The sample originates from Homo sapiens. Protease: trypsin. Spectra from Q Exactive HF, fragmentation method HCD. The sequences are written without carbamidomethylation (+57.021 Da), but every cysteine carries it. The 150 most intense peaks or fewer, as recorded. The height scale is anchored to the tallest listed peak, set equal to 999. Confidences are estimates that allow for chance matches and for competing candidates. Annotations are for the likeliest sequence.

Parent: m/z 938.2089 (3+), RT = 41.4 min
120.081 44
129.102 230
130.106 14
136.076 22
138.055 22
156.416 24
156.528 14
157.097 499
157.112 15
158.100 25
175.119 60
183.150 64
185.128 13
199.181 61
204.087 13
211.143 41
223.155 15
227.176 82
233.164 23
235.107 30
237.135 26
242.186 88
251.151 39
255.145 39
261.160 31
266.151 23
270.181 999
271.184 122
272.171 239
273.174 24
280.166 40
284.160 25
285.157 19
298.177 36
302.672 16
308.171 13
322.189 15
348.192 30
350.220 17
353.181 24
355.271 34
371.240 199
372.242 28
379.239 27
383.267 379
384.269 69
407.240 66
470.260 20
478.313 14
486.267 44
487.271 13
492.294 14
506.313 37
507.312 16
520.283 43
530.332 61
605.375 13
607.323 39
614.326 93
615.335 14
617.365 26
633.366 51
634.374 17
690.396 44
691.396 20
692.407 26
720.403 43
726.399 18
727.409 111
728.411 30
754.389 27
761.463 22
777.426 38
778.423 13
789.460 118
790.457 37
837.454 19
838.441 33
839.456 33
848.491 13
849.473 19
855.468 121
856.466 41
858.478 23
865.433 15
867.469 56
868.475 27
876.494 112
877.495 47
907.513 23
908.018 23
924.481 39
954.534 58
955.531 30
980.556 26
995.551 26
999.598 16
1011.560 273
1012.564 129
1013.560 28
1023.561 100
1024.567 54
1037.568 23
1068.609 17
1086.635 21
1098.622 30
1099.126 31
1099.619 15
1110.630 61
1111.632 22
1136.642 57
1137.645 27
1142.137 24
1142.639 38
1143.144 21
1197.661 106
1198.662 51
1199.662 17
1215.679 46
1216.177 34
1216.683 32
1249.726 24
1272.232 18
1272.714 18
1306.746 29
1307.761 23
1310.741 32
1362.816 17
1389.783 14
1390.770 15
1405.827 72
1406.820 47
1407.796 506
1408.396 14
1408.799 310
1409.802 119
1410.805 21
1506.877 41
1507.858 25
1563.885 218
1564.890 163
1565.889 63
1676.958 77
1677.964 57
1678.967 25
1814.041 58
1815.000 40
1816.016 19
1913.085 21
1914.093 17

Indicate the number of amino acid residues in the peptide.
Length: 26 residues.

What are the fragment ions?
120.081 immonium F
129.102 a1
130.106 a1 M+1
157.097 b1
158.100 b1 M+1
175.119 y1
183.150 int. PL-CO
199.181 int. LL-CO
211.143 int. PL
223.155 int. HL-CO
227.176 int. LL
233.164 int. LF-CO
235.107 int. FS
237.135 int. VH
242.186 a2
251.151 int. HL
255.145 y2-NH3
261.160 int. LF
266.151 int. PSV-H2O
270.181 b2
271.184 b2 M+1
272.171 y2
273.174 y2 M+1
280.166 int. PLS-H2O
284.160 int. PSV
285.157 int. GVQ
298.177 int. PLS
308.171 int. HLG
348.192 int. LFS
350.220 int. VHL
355.271 a3
371.240 y3
372.242 y3 M+1
383.267 b3
384.269 b3 M+1
407.240 int. VHLG
486.267 y4
487.271 y4 M+1
530.332 b4
614.326 y5
615.335 y5 M+1
617.365 b5
727.409 y6
728.411 y6 M+1
837.454 y7-H2O
838.441 y7-NH3
855.468 y7
856.466 y7 M+1
907.513 y17++
908.018 y17++ M+1
954.534 y8
955.531 y8 M+1
999.598 b9
1011.560 y9
1012.564 y9 M+1
1013.560 y9 M+2
1098.622 y21++
1099.126 y21++ M+1
1099.619 y21++ M+2
1110.630 y10
1111.632 y10 M+1
1136.642 b10
1137.645 b10 M+1
1142.137 y22++
1142.639 y22++ M+1
1143.144 y22++ M+2
1197.661 y11
1198.662 y11 M+1
1199.662 y11 M+2
1215.679 y23++
1216.177 y23++ M+1
1216.683 y23++ M+2
1249.726 b11
1272.232 y24++
1306.746 b12
1307.761 b12 M+1
1310.741 y12
1389.783 y13-H2O
1390.770 y13-NH3
1405.827 b13
1406.820 b13 M+1
1407.796 y13
1408.799 y13 M+1
1409.802 y13 M+2
1410.805 y13 M+3
1506.877 y14
1563.885 y15
1564.890 y15 M+1
1565.889 y15 M+2
1676.958 y16
1677.964 y16 M+1
1678.967 y16 M+2
1814.041 y17
1913.085 y18
1914.093 y18 M+1

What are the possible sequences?
- [Carbamyl]-LLLFSPSVVHLGVPLSVGVQLQDVPR, probable, 90%

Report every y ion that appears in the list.
y1, y2, y3, y4, y5, y6, y7, y8, y9, y10, y11, y12, y13, y14, y15, y16, y17, y18, y21, y22, y23 and y24.